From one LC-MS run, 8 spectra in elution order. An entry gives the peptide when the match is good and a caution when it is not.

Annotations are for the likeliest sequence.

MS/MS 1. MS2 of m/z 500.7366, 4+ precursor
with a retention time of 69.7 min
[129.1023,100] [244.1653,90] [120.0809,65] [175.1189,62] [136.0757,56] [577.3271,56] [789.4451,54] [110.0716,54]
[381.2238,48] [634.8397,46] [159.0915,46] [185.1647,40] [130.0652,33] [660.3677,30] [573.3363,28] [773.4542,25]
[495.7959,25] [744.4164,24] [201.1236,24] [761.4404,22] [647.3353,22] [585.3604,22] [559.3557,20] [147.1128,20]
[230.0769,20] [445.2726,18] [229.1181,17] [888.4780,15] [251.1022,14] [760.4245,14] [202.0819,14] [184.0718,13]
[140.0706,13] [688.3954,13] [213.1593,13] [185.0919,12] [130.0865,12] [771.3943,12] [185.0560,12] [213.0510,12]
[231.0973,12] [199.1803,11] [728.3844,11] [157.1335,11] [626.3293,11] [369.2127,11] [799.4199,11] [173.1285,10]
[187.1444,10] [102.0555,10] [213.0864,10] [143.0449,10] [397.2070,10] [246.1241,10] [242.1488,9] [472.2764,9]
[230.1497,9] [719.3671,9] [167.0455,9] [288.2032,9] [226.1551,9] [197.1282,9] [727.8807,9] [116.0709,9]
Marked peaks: 130.0865 (y3+++), 136.0757 (immonium Y), 159.0915 (immonium W), 175.1189 (y1), 202.0819 (a2), 213.0510 (b2-NH3), 230.0769 (b2), 381.2238 (y6++), 445.2726 (y7++), 495.7959 (y8++), 577.3271 (y9++), 626.3293 (y10-NH3++), 634.8397 (y10++), 719.3671 (y11-NH3++), 727.8807 (y11++), 728.3844 (y11++ 13C), 744.4164 (y6-NH3), 761.4404 (y6), 771.3943 (y12++)
Best candidate: NDNDSWDYTKPYLGRR [secure]
Precursor neutral mass: 1998.917 Da | Order not shown by the fragments: N1-D2, N3-D4, P11-L13, G14-R15

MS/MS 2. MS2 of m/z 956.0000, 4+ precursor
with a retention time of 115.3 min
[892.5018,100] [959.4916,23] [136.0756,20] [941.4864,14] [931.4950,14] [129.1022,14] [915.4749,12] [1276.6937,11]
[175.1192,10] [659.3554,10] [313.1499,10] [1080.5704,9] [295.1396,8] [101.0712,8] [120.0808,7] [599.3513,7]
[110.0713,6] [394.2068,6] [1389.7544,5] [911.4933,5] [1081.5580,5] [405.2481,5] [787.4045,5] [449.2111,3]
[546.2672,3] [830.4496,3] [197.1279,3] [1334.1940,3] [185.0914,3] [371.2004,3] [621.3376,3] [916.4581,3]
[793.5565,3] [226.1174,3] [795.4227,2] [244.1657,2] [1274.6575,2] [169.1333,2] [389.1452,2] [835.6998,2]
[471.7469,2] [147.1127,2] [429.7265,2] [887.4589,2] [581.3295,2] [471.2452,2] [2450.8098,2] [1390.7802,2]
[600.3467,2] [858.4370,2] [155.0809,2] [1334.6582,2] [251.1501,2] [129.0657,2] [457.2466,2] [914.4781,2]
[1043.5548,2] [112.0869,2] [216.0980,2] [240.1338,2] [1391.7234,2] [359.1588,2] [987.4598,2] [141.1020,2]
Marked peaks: 101.0712 (immonium Q), 110.0713 (immonium H), 112.0869 (immonium R-NH3), 129.1022 (y1-H2O), 136.0756 (immonium Y), 147.1127 (y1), 169.1333 (internal PV-CO), 185.0914 (internal PS), 197.1279 (internal PV), 216.0980 (internal SQ), 226.1174 (internal QP), 251.1501 (internal LH), 295.1396 (internal PSQ-H2O), 313.1499 (internal PSQ), 371.2004 (y3), 394.2068 (b6++), 405.2481 (internal PPPL), 429.7265 (b7++), 449.2111 (b3), 471.2452 (b8-H2O++), 471.7469 (b8-NH3++), 546.2672 (b4), 581.3295 (y11-H2O++), 599.3513 (internal PPPPPL), 621.3376 (y5), 659.3554 (b5), 787.4045 (b6), 830.4496 (a7), 858.4370 (b7), 892.5018 (y8), 931.4950 (a8), 941.4864 (b8-H2O), 959.4916 (b8), 1043.5548 (b19-H2O++), 1080.5704 (y10), 1276.6937 (y12), 1334.1940 (y25++)
Best candidate: RYEPIQATPPPPPLPSQYAQPSQPVTSASLHIHSK via the M+1 peak [favoured] or RYEPIQATPPPPPLPSQYAQPSQ[+0.9840]PVTSASLHIHSK [outside chance]
Precursor neutral mass: 3819.971 Da (M+1 peak)

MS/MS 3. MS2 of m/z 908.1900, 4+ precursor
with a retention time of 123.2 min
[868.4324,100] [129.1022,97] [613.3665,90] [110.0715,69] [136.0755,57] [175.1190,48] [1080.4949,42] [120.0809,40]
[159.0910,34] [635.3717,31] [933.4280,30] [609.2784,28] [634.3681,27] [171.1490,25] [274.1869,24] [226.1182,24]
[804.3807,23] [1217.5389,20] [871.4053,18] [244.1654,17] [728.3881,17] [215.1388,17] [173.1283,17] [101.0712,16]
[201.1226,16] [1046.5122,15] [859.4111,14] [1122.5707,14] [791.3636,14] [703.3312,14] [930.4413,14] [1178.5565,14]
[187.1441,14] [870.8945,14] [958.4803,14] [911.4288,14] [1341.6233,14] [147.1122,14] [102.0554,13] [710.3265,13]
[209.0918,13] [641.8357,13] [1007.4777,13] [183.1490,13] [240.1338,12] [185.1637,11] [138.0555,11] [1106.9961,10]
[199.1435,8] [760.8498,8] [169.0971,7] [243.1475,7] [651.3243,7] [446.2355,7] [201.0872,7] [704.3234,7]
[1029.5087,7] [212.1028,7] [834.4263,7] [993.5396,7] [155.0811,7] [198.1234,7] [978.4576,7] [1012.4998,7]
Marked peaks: 102.0554 (immonium E), 110.0715 (immonium H), 136.0755 (immonium Y), 175.1190 (y1), 226.1182 (b2-NH3), 243.1475 (b2), 274.1869 (y2), 613.3665 (y5), 728.3881 (y6), 859.4111 (b8), 911.4288 (y16++), 930.4413 (b9), 958.4803 (y8), 1012.4998 (b10-NH3), 1029.5087 (b10), 1080.4949 (b21++), 1178.5565 (y10), 1341.6233 (y11)
Best candidate: NKETLGSEAVSSNVIDYGHASKYGYTEDPLEVR via the M+1 peak [favoured] or NKETLGSEAVSSN[+0.9840]VIDYGHASKYGYTEDPLEVR [outside chance]
Deamidation and a 13C precursor both add about 1 Da.
Precursor neutral mass: 3628.731 Da (M+1 peak)

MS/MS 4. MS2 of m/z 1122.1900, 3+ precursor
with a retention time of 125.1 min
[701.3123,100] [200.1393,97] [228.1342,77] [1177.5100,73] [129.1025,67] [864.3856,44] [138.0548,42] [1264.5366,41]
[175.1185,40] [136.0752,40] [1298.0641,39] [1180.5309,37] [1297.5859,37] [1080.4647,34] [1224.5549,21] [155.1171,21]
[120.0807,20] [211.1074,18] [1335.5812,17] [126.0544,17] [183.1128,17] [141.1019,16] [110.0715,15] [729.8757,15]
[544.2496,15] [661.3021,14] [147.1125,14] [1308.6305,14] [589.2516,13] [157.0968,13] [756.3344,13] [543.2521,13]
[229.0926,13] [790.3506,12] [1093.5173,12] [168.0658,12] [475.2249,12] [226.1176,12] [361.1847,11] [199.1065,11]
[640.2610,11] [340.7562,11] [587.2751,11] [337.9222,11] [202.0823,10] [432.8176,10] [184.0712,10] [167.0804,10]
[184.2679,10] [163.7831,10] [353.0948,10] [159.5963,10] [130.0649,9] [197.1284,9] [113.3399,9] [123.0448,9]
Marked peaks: 120.0807 (immonium F), 136.0752 (immonium Y), 175.1185 (y1), 184.0712 (internal NS-H2O), 197.1284 (internal PV), 200.1393 (a2), 202.0823 (internal NS), 211.1074 (b2-NH3), 228.1342 (b2), 229.0926 (internal NN), 361.1847 (y3), 475.2249 (y4), 543.2521 (b5), 589.2516 (y10++), 640.2610 (b6-NH3), 701.3123 (y6), 864.3856 (y7), 1080.4647 (y9), 1177.5100 (y10), 1180.5309 (y21++), 1264.5366 (y11), 1297.5859 (y23++), 1335.5812 (y12)
Best candidate: NLNNSNLFSPVNRDSENLASPSEYPENGER via the M+1 peak [probable]
Precursor neutral mass: 3363.548 Da (M+1 peak) | Order not shown by the fragments: N1-L2, N3-S5, N6-L7, F8-S9, P10-L18, S22-E23, P25-E26, G28-E29

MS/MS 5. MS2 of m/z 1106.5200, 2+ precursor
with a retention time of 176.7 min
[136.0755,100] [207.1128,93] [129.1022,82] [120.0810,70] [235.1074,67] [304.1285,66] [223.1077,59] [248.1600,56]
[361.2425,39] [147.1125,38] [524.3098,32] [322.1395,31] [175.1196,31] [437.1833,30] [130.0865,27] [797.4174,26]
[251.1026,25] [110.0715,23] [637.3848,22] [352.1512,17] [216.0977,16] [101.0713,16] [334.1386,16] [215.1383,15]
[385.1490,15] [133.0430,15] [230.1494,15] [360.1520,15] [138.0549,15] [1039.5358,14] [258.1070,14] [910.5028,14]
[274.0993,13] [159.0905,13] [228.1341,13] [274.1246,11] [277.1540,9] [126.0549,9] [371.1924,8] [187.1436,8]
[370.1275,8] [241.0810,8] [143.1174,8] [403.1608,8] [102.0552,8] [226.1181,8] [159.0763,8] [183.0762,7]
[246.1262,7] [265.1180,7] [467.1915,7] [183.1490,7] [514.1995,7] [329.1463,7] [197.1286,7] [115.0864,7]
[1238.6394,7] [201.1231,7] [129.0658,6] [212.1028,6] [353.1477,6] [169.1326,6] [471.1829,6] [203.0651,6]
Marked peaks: 101.0713 (immonium Q), 102.0552 (immonium E), 120.0810 (immonium F), 129.1022 (y1-H2O), 130.0865 (y1-NH3), 133.0430 (immonium C(cam)), 136.0755 (immonium Y), 147.1125 (y1), 159.0763 (internal TG), 187.1436 (internal LT-CO), 197.1286 (internal LT-H2O), 203.0651 (internal DS), 207.1128 (a2), 215.1383 (internal LT), 216.0977 (internal SQ), 223.1077 (internal SY-CO), 230.1494 (y2-H2O), 235.1074 (b2), 248.1600 (y2), 251.1026 (internal SY), 258.1070 (internal QE), 265.1180 (internal YT), 277.1540 (internal LY), 304.1285 (b3-H2O), 322.1395 (b3), 329.1463 (internal AQE), 334.1386 (internal SYT-H2O), 352.1512 (internal SYT), 361.2425 (y3), 371.1924 (internal QEL), 403.1608 (internal ELC[+57.0215]), 437.1833 (internal C[+57.0215]LY), 467.1915 (b4-H2O), 524.3098 (y4), 637.3848 (y5), 797.4174 (y6), 910.5028 (y7), 1039.5358 (y8), 1238.6394 (y10)
Best candidate: SFSYTGDSQAQELC[+57.0215]LYLTK via the M+1 peak [probable]
Precursor neutral mass: 2211.025 Da (M+1 peak) | Order not shown by the fragments: S1-F2, Y4-Q9, A10-Q11

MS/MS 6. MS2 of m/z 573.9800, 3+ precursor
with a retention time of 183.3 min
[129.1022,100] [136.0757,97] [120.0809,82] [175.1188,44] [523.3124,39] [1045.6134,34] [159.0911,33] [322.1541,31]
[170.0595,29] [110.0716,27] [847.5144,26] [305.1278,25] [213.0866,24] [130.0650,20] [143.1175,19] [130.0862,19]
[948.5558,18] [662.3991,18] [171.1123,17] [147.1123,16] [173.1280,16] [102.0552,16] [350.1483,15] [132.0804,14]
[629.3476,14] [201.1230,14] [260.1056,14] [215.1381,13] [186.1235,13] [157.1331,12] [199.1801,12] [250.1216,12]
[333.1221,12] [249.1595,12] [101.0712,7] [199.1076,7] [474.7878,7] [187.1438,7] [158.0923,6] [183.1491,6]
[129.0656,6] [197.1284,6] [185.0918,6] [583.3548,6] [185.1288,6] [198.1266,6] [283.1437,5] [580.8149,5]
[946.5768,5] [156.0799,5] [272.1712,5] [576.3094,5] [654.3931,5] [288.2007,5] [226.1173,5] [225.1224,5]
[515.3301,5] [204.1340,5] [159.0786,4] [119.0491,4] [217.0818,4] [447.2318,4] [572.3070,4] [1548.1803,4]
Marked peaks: 120.0809 (immonium F), 136.0757 (immonium Y), 158.0923 (y1-NH3), 159.0911 (immonium W), 171.1123 (internal PT-CO), 175.1188 (y1), 185.0918 (internal PD-CO), 186.1235 (internal GK), 199.1076 (internal PT), 213.0866 (internal PD), 288.2007 (y2), 322.1541 (a2), 350.1483 (b2), 447.2318 (internal GKFN), 474.7878 (y8++), 515.3301 (y4), 523.3124 (y9++), 572.3070 (y10-NH3++), 580.8149 (y10++), 629.3476 (y11++), 662.3991 (y5), 847.5144 (y7), 948.5558 (y8), 1045.6134 (y9)
Best candidate: WYIPDPTGKFNLIR [secure]
Precursor neutral mass: 1718.918 Da | Order not shown by the fragments: W1-Y2, G8-K9, N11-L12

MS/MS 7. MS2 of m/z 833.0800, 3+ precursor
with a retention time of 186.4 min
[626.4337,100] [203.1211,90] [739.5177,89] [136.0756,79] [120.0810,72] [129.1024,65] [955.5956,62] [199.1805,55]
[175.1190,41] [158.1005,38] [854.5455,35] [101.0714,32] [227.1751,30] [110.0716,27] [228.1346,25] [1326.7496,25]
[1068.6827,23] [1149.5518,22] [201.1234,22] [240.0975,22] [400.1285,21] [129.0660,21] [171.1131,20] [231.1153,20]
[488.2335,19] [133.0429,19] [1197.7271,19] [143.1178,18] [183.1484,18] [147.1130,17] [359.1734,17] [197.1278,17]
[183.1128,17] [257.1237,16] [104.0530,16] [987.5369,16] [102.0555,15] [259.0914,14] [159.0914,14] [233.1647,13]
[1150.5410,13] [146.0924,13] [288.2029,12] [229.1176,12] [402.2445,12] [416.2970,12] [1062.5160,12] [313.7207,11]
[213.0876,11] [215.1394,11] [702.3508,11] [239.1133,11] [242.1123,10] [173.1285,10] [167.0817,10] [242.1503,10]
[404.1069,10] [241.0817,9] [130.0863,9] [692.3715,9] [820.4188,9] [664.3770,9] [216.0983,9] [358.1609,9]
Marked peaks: 101.0714 (immonium Q), 102.0555 (immonium E), 104.0530 (immonium M), 133.0429 (immonium C(cam)), 136.0756 (immonium Y), 175.1190 (y1), 197.1278 (internal IT-H2O), 201.1234 (internal VE-CO), 203.1211 (a2), 215.1394 (internal IT), 228.1346 (internal VQ), 229.1176 (internal VE), 231.1153 (b2), 241.0817 (internal EE-H2O), 257.1237 (internal QQ), 259.0914 (internal EE), 288.2029 (y2), 313.7207 (y5++), 358.1609 (internal VEE), 359.1734 (b3), 416.2970 (y3), 626.4337 (y5), 739.5177 (y6), 854.5455 (y7), 955.5956 (y8), 1068.6827 (y9), 1197.7271 (y10), 1326.7496 (y11)
Best candidate: MVQQC[+57.0215]C[+57.0215]TYVEEITDLPIKLR via the M+1 peak [probable] or MVQQ[+0.9840]C[+57.0215]C[+57.0215]TYVEEITDLPIKLR [outside chance]
Deamidation and a 13C precursor both add about 1 Da.
Precursor neutral mass: 2496.218 Da (M+1 peak) | Order not shown by the fragments: M1-V2, Q4-V9, P16-I17

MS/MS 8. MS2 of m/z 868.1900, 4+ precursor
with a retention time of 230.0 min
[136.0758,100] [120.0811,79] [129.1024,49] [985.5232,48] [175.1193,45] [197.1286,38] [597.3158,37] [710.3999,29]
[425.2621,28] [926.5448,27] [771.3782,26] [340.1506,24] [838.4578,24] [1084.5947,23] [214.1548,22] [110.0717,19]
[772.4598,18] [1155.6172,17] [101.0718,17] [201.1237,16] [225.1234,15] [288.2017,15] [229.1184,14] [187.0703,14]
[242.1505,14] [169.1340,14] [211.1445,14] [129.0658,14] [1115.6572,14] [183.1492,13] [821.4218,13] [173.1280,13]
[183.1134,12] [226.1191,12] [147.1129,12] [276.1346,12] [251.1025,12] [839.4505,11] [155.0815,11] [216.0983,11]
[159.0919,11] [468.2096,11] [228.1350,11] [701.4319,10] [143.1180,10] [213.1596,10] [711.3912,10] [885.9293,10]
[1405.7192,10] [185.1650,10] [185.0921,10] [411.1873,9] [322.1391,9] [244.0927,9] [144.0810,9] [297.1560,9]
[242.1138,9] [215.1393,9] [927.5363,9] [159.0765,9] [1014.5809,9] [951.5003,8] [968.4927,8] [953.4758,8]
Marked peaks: 101.0718 (a1), 110.0717 (immonium H), 120.0811 (immonium F), 129.0658 (internal AG), 136.0758 (immonium Y), 159.0765 (internal DA-CO), 173.1280 (internal LS-CO), 175.1193 (y1), 183.1134 (internal LS-H2O), 185.1650 (internal VL-CO), 187.0703 (internal DA), 201.1237 (internal LS), 213.1596 (internal VL), 214.1548 (a2), 216.0983 (internal SQ), 225.1234 (b2-NH3), 228.1350 (internal QV), 229.1184 (internal LD), 242.1505 (b2), 244.0927 (internal DAG), 251.1025 (internal SY), 276.1346 (internal FQ), 322.1391 (internal SYA), 340.1506 (b3-NH3), 411.1873 (b4-NH3), 425.2621 (y3), 468.2096 (b5-NH3), 597.3158 (y5), 710.3999 (y6), 771.3782 (b15-H2O++), 821.4218 (y7-NH3), 838.4578 (y7), 885.9293 (b17-NH3++), 968.4927 (y8-NH3), 985.5232 (y8), 1084.5947 (y9), 1155.6172 (y10), 1405.7192 (y12)
Best candidate: QLDAGEEATTTKSQVLDYLSYAVFQLGDLHR via the M+1 peak [probable]
Precursor neutral mass: 3468.731 Da (M+1 peak) | Order not shown by the fragments: Q1-L2, D3-L19, S20-Y21, G27-D28, L29-H30

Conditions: Sample: Homo sapiens. Recorded for this sample: material: fibroblast cells; treatment: interleukin 1-beta; extract: nuclear protein fraction; method: data-dependent LC-MS/MS, Q Exactive, label-free. The enzyme used for digestion was trypsin. Note that fragmentation was by HCD.